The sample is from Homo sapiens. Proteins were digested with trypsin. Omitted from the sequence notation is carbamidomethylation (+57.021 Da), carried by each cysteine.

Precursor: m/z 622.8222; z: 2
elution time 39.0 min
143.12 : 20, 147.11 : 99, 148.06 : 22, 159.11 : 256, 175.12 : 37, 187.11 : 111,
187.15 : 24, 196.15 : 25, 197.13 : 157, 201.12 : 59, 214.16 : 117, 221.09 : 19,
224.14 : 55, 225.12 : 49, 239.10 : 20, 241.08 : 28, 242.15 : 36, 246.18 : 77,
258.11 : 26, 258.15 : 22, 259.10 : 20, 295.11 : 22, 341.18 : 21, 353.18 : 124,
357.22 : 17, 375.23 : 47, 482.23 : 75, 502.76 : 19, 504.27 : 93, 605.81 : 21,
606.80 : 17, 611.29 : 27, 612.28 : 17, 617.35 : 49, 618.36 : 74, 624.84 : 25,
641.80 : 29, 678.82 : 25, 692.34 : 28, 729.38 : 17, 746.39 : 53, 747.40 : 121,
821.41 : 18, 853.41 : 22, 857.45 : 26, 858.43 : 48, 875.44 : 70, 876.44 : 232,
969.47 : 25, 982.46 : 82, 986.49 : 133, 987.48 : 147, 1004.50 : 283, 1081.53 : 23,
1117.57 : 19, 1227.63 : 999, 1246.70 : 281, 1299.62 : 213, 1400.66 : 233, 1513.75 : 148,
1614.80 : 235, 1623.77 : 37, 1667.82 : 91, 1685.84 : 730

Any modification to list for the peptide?
None.

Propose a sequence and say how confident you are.
QLQEELEEVK
ID confidence: high
Runners-up: -

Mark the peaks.
353.18 -> b3-NH3, 214.16 -> a2, 147.11 -> y1, 504.27 -> y4, 246.18 -> y2, 482.23 -> b4-NH3, 875.44 -> y7, 224.14 -> b2-H2O, 746.39 -> y6, 225.12 -> b2-NH3, 617.35 -> y5, 375.23 -> y3, 242.15 -> b2, 357.22 -> y3-H2O